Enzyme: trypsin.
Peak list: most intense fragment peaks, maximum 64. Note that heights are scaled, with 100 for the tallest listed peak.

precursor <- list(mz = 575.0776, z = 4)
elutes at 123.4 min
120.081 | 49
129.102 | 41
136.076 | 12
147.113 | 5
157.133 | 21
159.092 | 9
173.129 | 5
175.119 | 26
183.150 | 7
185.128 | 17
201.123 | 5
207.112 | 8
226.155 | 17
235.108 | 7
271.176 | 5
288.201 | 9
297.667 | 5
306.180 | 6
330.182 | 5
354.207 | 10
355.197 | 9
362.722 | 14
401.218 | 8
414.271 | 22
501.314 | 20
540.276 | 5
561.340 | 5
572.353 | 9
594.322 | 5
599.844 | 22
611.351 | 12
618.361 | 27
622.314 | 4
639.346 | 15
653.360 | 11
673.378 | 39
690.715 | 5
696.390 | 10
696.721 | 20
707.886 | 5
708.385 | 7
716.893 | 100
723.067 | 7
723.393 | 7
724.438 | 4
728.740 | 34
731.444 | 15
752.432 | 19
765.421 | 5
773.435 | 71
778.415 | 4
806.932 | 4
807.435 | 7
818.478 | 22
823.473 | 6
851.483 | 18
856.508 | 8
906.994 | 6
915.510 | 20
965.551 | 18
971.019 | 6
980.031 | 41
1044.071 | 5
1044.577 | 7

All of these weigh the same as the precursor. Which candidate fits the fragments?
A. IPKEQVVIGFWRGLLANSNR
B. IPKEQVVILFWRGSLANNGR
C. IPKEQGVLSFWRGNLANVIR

C, sequence IPKEQGVLSFWRGNLANVIR. In terms of matched b and y ions, the counts are 8 for A, 8 for B and 18 for C.

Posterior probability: 0.99
Fragment ions: 120.081 imm. F; 157.133 int. LA-28; 159.092 imm. W; 173.129 int. LS-28; 175.119 y1; 183.150 a2; 185.128 int. LA; 201.123 int. LS; 207.112 int. SF-28; 226.155 int. PK; 235.108 int. SF; 271.176 y2-17; 288.201 y2; 355.197 int. PKE; 501.314 y4; 540.276 int. PKEQG; 572.353 y5; 599.844 y10^2; 639.346 int. PKEQGV; 653.360 b6; 673.378 y11^2; 696.390 y18^3; 696.721 y18^3+i; 707.886 y12-18^2; 708.385 y12-18^2+i; 716.893 y12^2; 724.438 a7; 728.740 y19^3; 752.432 b7; 773.435 y13^2; 806.932 b14^2; 807.435 b14^2+i; 851.483 y15^2; 856.508 y8; 906.994 y16-17^2; 915.510 y16^2; 971.019 y17-18^2; 980.031 y17^2; 1044.071 y18^2; 1044.577 y18^2+i